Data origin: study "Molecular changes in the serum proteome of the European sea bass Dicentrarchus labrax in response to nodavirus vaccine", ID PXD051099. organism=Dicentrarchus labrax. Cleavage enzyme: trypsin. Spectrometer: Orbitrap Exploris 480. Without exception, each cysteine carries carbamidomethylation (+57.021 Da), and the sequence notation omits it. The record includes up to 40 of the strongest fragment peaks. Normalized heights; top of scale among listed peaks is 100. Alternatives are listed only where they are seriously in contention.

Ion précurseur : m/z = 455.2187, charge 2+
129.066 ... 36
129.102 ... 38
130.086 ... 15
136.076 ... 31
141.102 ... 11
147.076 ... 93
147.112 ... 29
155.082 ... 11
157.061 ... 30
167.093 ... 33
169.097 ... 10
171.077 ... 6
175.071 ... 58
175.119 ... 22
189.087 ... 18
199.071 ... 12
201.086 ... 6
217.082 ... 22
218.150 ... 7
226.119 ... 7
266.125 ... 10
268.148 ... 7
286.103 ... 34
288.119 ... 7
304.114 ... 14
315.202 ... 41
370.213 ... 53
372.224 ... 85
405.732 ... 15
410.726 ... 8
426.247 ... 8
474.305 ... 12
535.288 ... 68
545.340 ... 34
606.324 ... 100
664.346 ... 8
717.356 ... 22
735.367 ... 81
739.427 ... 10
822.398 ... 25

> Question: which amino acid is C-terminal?
K, that is, lysine.

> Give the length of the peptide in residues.
Length: 9 residues.

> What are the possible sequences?
SSEAYGPAK (99%)

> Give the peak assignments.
{"147.112": "y1+", "218.150": "y2+", "315.202": "y3+", "372.224": "y4+", "535.288": "y5+", "268.148": "y5++", "606.324": "y6+", "735.367": "y7+", "822.398": "y8+", "175.071": "b2+", "304.114": "b3+", "129.102": "y1-H2O+", "130.086": "y1-NH3+", "717.356": "y7-H2O+", "157.061": "b2-H2O+", "286.103": "b3-H2O+", "147.076": "a2+", "141.102": "PA-CO internal", "155.082": "GP internal", "169.097": "PA internal", "189.087": "SE-CO internal", "199.071": "SE-H2O internal", "201.086": "EA internal", "217.082": "SE internal", "226.119": "GPA internal", "288.119": "SEA internal", "136.076": "immonium Y"}

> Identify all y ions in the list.
y1, y2, y3, y4, y5, y6, y7 and y8.

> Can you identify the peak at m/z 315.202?
You are looking at y3+ at m/z 315.202, which corresponds to the last 3 residues (PAK), charge 1+.

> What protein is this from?
Serotransferrin (A0A8C4EL87), residues 329 to 337 (other genes whose proteins hold it: 5).